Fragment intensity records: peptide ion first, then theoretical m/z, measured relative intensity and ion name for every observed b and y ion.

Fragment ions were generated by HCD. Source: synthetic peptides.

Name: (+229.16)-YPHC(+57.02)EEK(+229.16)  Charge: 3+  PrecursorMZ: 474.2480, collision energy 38
(314.1762 26)[b3^2+] (376.2757 42)[y1] (393.2336 100)[b1] (394.1916 10)[b4^2+] (397.6994 4)[y4^2+]
(458.7129 6)[b5^2+] (466.2289 3)[y5^2+] (490.2863 35)[b2] (505.3183 42)[y2] (514.7552 8)[y6^2+]
(523.2342 3)[b6^2+] (627.3452 38)[b3] (634.3609 37)[y3] (794.3916 30)[y4] (931.4505 3)[y5]

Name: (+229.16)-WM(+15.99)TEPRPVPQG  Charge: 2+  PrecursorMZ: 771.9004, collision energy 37
(204.0979 4)[y2] (301.1506 33)[y3] (416.2495 17)[b1] (497.2718 3)[y5] (523.7682 1)[b6^2+]
(563.2849 3)[b2] (664.3326 3)[b3] (734.3845 1)[b10^2+] (750.4257 100)[y7] (793.3752 13)[b4]
(879.4683 16)[y8] (980.5160 11)[y9] (1046.5291 1)[b6]

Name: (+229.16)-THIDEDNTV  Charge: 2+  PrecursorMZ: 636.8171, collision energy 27
(110.0706 1)[imm H] (219.1339 15)[y2] (331.2179 2)[b1] (333.1768 3)[y3] (348.6975 5)[b4^2+]
(413.2188 8)[b5^2+] (468.2768 10)[b2] (470.7323 39)[b6^2+] (527.7538 84)[b7^2+] (578.2776 100)[b8^2+]
(581.3608 14)[b3] (696.3878 11)[b4] (825.4304 9)[b5] (940.4573 18)[b6] (1054.5002 14)[b7]

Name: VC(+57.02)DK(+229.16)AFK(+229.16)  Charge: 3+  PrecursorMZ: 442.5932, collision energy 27
(260.1064 14)[b2] (262.1757 1)[y2^2+] (366.6992 21)[b4^2+] (375.1333 4)[b3] (376.2757 35)[y1]
(402.2178 6)[b5^2+] (476.3232 30)[y4^2+] (523.3442 40)[y2] (533.8367 100)[y5^2+] (594.3813 27)[y3]
(613.8520 63)[y6^2+]

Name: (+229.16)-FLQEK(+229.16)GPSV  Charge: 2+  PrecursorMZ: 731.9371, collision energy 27
(302.1711 13)[y3] (377.2386 57)[b1] (490.3227 55)[b2] (552.8445 100)[b5^2+] (581.3552 69)[b6^2+]
(618.3813 28)[b3] (629.8817 13)[b7^2+] (673.3976 66)[b8^2+] (716.4504 51)[y5] (747.4238 44)[b4]
(845.4930 19)[y6] (973.5516 24)[y7] (1086.6356 30)[y8] (1161.7032 6)[b6]

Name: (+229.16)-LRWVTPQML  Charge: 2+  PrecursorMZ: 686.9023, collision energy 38
(132.1019 7)[y1] (263.1424 14)[y2] (343.2543 3)[b1] (391.2010 2)[y3] (392.7552 6)[b4^2+]
(443.2790 19)[b5^2+] (488.2537 14)[y4] (491.8054 13)[b6^2+] (499.3554 9)[b2] (555.8347 100)[b7^2+]
(589.3014 3)[y5] (621.3549 15)[b8^2+] (685.4347 5)[b3] (784.5031 7)[b4] (885.5508 17)[b5]
(982.6036 1)[b6] (1030.5503 2)[y8] (1110.6621 15)[b7]

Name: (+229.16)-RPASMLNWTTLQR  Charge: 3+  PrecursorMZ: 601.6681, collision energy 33
(175.1190 67)[y1] (321.2003 17)[b4^2+] (386.7205 42)[b5^2+] (416.2616 17)[y3] (443.2625 42)[b6^2+]
(500.2840 100)[b7^2+] (517.3093 58)[y4] (593.3237 33)[b8^2+] (618.3569 100)[y5] (643.8475 33)[b9^2+]
(694.3713 42)[b10^2+] (750.9133 8)[b11^2+] (772.4337 25)[b5] (804.4363 50)[y6] (814.9426 25)[b12^2+]
(885.5178 8)[b6] (918.4792 58)[y7] (999.5607 42)[b7] (1031.5632 8)[y8]

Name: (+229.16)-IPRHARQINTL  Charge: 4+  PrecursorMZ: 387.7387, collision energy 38
(132.1019 37)[y1] (233.1496 10)[y2] (245.1605 2)[b4^3+] (298.7077 36)[b3^2+] (320.8733 46)[b6^3+]
(343.2543 56)[b1] (363.5595 87)[b7^3+] (367.2372 12)[b4^2+] (401.2542 21)[b8^3+] (402.7557 10)[b5^2+]
(408.2403 3)[y7^2+] (439.2685 100)[b9^3+] (472.9510 3)[b10^3+] (480.8063 39)[b6^2+] (544.8356 12)[b7^2+]
(596.4081 4)[b3] (601.3776 8)[b8^2+] (658.3990 8)[b9^2+]

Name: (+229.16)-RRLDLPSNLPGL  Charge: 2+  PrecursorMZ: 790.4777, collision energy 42
(132.1019 2)[y1] (189.1234 8)[y2] (286.1761 100)[y3] (399.2602 6)[y4] (490.8138 6)[b6^2+]
(513.3031 2)[y5] (534.3298 9)[b7^2+] (542.3724 5)[b2] (591.3513 98)[b8^2+] (647.8933 7)[b9^2+]
(655.4565 6)[b3] (696.4197 4)[b10^2+] (697.3879 3)[y7] (724.9304 4)[b11^2+] (770.4835 36)[b4]
(810.4720 5)[y8] (883.5675 4)[b5] (1067.6523 3)[b7] (1181.6952 13)[b8] (1194.6841 2)[y11]
(1294.7793 2)[b9]

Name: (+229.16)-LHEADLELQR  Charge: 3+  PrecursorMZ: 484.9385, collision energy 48
(175.1190 42)[y1] (240.6602 28)[b2^2+] (303.1775 7)[y2] (305.1815 19)[b3^2+] (340.7001 5)[b4^2+]
(343.2543 100)[b1] (398.2136 10)[b5^2+] (416.2616 18)[y3] (480.3132 47)[b2] (545.3042 12)[y4]
(609.3558 5)[b3] (658.3882 10)[y5] (680.3929 3)[b4] (773.4152 4)[y6] (795.4199 5)[b5]
(844.4523 2)[y7]

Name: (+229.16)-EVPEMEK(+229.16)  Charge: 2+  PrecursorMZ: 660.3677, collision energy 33
(359.2128 55)[b1] (376.2757 15)[y1] (431.7307 3)[y5^2+] (458.2812 60)[b2] (481.2649 4)[y6^2+]
(505.3183 7)[y2] (555.3340 2)[b3] (636.3588 14)[y3] (684.3766 8)[b4] (765.4014 5)[y4]
(815.4171 5)[b5] (862.4542 100)[y5] (944.4597 7)[b6] (961.5226 19)[y6]